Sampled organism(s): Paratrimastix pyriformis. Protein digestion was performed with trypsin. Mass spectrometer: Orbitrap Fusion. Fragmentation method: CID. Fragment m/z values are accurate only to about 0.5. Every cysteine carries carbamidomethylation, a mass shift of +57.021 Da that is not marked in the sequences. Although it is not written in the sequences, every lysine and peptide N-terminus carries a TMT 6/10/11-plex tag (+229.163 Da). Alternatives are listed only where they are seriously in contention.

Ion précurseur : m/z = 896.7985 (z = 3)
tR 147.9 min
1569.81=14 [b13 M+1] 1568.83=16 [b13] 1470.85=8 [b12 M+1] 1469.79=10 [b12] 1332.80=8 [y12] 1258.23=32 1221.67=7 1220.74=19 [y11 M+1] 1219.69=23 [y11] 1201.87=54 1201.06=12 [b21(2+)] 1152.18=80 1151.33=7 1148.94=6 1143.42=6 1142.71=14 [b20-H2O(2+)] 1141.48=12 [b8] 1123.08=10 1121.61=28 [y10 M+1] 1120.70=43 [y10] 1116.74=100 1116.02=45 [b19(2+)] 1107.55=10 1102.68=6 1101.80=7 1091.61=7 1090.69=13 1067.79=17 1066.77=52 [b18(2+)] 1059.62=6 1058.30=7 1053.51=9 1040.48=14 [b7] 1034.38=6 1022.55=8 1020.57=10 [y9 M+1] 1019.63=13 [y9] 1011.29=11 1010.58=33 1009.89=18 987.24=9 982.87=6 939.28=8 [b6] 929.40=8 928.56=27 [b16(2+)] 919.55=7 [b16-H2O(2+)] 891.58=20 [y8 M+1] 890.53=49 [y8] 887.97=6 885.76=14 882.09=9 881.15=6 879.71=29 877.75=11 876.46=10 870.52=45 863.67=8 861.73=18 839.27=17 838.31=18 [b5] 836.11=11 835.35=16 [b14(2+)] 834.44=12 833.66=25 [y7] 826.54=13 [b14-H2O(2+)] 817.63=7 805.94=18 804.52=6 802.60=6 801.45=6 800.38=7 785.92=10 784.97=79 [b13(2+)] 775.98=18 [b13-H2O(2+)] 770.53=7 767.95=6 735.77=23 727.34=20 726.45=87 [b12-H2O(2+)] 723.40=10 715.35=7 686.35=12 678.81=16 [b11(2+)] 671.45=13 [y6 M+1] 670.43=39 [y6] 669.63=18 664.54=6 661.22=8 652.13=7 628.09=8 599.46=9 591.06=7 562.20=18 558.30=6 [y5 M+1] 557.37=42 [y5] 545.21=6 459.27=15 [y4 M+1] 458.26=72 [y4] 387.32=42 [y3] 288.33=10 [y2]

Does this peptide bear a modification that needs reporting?
Nope.

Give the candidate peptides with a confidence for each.
- DCFGETTTGGTLVTEGYLVAVIR 0.99